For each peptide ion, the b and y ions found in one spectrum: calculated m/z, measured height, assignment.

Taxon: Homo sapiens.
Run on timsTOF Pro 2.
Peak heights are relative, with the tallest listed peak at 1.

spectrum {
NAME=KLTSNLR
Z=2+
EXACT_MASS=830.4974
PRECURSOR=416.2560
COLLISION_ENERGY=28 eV
288.2030 0.333 [y2]
402.2459 0.205 [y3]
489.2780 0.547 [y4]
590.3256 1.000 [y5]
703.4097 0.410 [y6]
}

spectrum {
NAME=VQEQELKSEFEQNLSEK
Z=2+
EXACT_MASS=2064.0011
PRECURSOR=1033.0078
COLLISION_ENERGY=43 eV
357.1768 0.329 [b3]
363.1874 0.808 [y3]
476.2715 0.384 [y4]
485.2354 0.301 [b4]
590.3144 0.575 [y5]
614.2780 0.466 [b5]
727.3621 0.315 [b6]
855.4570 0.630 [b7]
942.4891 1.000 [b8]
994.4840 0.137 [y8]
1071.5317 0.137 [b9]
1210.5586 0.466 [y10]
1338.6536 0.370 [y11]
1451.7377 0.301 [y12]
1475.7013 0.630 [b12]
}

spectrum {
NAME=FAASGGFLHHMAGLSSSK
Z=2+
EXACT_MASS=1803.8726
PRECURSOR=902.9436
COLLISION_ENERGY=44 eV
290.1499 0.973 [b3]
321.1768 0.406 [y3]
408.2089 0.865 [y4]
491.2249 0.703 [b6]
521.2930 0.351 [y5]
578.3144 0.324 [y6]
649.3515 0.487 [y7]
751.3774 0.500 [b8]
780.3920 0.149 [y8]
888.4363 1.000 [b9]
917.4509 0.446 [y9]
1025.4951 0.284 [b10]
1054.5099 0.135 [y10]
1156.5356 0.324 [b11]
1167.5939 0.554 [y11]
1227.5728 0.703 [b12]
1284.5942 0.311 [b13]
1314.6624 0.311 [y12]
1371.6838 0.135 [y13]
1397.6783 0.297 [b14]
1428.7052 0.338 [y14]
1484.7103 0.176 [b15]
1515.7373 0.338 [y15]
1586.7744 0.459 [y16]
}

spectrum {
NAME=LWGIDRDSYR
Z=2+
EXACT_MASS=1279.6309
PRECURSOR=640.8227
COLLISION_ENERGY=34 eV
300.1707 0.463 [b2]
357.1921 0.122 [b3]
425.2143 0.415 [y3]
540.2413 0.342 [y4]
585.3031 0.305 [b5]
696.3423 0.659 [y5]
741.4042 0.293 [b6]
856.4312 0.537 [b7]
943.4632 0.122 [b8]
1167.5542 1.000 [y9]
}

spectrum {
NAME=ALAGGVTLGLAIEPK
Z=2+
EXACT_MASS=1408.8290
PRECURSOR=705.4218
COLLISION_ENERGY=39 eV
244.1656 0.112 [y2]
256.1656 0.093 [b3]
373.2082 0.477 [y3]
469.2769 0.093 [b6]
486.2922 0.299 [y4]
557.3293 0.580 [y5]
570.3246 0.383 [b7]
670.4134 0.439 [y6]
727.4349 1.000 [y7]
840.5189 0.411 [y8]
924.5513 0.093 [b11]
941.5666 0.477 [y9]
1225.7151 0.103 [y13]
}

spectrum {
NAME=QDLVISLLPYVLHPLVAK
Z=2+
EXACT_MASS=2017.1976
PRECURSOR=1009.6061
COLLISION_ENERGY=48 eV
357.1768 1.000 [b3]
430.3024 0.587 [y4]
456.2453 0.413 [b4]
527.3552 0.750 [y5]
569.3293 0.538 [b5]
656.3614 0.150 [b6]
664.4141 0.250 [y6]
769.4454 0.400 [b7]
777.4981 0.125 [y7]
876.5665 0.262 [y8]
1136.6826 0.275 [y10]
1249.7667 0.262 [y11]
1354.7981 0.325 [b12]
1362.8508 0.438 [y12]
1449.8828 0.250 [y13]
1562.9669 0.275 [y14]
}

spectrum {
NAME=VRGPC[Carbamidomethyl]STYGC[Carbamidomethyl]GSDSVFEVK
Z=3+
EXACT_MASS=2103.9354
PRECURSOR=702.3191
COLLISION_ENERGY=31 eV
375.2238 0.345 [y3]
379.6843 1.000 [b7(2+)]
461.2160 0.655 [b8(2+)]
522.2922 0.250 [y4]
564.2555 0.607 [y10(2+)]
570.2817 0.964 [b5]
592.7662 0.393 [y11(2+)]
657.3137 0.345 [b6]
674.2979 0.571 [y12(2+)]
708.3926 0.667 [y6]
758.3614 0.274 [b7]
823.4196 0.929 [y7]
848.3531 0.119 [y15(2+)]
910.4517 0.322 [y8]
921.4247 0.536 [b8]
967.4731 0.655 [y9]
978.4462 0.428 [b9]
1127.5038 0.310 [y10]
1138.4768 0.119 [b10]
1184.5253 0.428 [y11]
}

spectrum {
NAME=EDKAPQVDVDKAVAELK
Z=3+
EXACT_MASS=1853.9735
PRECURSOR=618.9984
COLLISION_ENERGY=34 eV
260.1969 0.203 [y2]
373.1718 0.504 [b3]
444.2089 0.521 [b4]
460.2766 0.187 [y4]
486.7899 0.837 [y9(2+)]
544.3033 0.390 [y10(2+)]
559.3450 0.244 [y5]
630.3821 0.203 [y6]
706.3932 1.000 [y13(2+)]
741.9117 0.423 [y14(2+)]
863.4727 0.390 [y16(2+)]
873.5040 0.106 [y8]
883.4156 0.089 [b8]
982.4840 0.098 [b9]
1087.5994 0.081 [y10]
1186.6677 0.195 [y11]
1314.7263 0.179 [y12]
}

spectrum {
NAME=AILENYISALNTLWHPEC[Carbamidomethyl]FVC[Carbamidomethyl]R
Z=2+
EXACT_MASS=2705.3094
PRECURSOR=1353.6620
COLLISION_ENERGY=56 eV
704.3614 1.000 [b6]
817.4454 0.381 [b7]
967.4124 0.937 [y7]
1104.4713 0.667 [y8]
1303.6892 0.524 [b12]
1416.7733 0.333 [b13]
1504.6824 0.365 [y11]
1618.7253 0.175 [y12]
}

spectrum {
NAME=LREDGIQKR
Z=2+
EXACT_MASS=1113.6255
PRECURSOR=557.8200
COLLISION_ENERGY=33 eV
270.1924 0.444 [b2]
684.3675 0.460 [b6]
716.4050 0.683 [y6]
812.4261 0.683 [b7]
940.5211 1.000 [b8]
}

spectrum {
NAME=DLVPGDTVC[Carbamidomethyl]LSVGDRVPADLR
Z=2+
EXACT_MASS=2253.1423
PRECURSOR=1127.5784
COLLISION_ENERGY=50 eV
288.2030 1.000 [y2]
571.3198 0.500 [y5]
670.3882 0.692 [y6]
826.4894 0.231 [y7]
1683.8370 0.577 [b16]
}